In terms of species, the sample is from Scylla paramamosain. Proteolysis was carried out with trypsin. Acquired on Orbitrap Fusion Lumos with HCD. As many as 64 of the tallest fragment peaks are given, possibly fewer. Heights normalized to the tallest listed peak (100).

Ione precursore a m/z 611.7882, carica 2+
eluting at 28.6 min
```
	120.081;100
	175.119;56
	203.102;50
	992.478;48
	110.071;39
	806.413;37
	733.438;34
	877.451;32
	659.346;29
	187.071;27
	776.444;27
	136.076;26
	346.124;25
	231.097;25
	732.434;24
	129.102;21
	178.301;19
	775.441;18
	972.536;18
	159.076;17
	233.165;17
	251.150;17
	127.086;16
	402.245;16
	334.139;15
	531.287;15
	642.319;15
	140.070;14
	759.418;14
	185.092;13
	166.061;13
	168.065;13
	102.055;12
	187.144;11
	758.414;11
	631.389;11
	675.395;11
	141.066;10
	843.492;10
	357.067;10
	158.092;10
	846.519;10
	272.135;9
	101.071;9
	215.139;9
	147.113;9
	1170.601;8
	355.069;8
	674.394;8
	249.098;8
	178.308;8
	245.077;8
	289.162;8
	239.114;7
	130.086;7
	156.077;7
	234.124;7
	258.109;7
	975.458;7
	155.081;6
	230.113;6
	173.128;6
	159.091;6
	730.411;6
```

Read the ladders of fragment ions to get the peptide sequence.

A neutral mass of 1221.562 Da follows from the precursor at m/z 611.7882 with charge 2+.

The y ions, taken from the C-terminus, build up from water plus a proton (19.018):
y1 175.119: +156.101 = R
y2 289.162: +114.043 = N
y3 402.245: +113.083 = L/I
y4 531.287: +129.042 = E
y5 659.346: +128.059 = Q
y6 806.413: +147.067 = F
y7 877.451: +71.038 = A
y8 992.478: +115.027 = D
Between the last y ion and the whole peptide (MH+): 230.09 = a gap that could be E + T, or M + V

Starting from a proton (1.007), the b series reads from the N-terminus:
b2 231.097: +230.090 = a gap that could be E + T, or M + V
b3 346.124: +115.027 = D

These singly charged ions give only part of the sequence: [gap 230.090]DAFQELNR. Mass does not tell L from I, so L stands for either.

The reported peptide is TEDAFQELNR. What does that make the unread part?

TE weighs 230.090, for the gap of 230.090.
Whole peptide: calculated 1221.563 Da, measured 1221.562.

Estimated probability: 99%
Annotated peaks: 175.119 -> y1; 289.162 -> y2; 402.245 -> y3; 531.287 -> y4; 659.346 -> y5; 806.413 -> y6; 877.451 -> y7; 992.478 -> y8; 231.097 -> b2; 346.124 -> b3; 158.092 -> y1-NH3; 272.135 -> y2-NH3; 642.319 -> y5-NH3; 975.458 -> y8-NH3; 203.102 -> a2; 159.076 -> internal-DA-CO; 187.071 -> internal-DA; 230.113 -> internal-QE-CO; 245.077 -> internal-ED; 258.109 -> internal-QE; 334.139 -> internal-DAF; 101.071 -> Imm-Q; 102.055 -> Imm-E; 120.081 -> Imm-F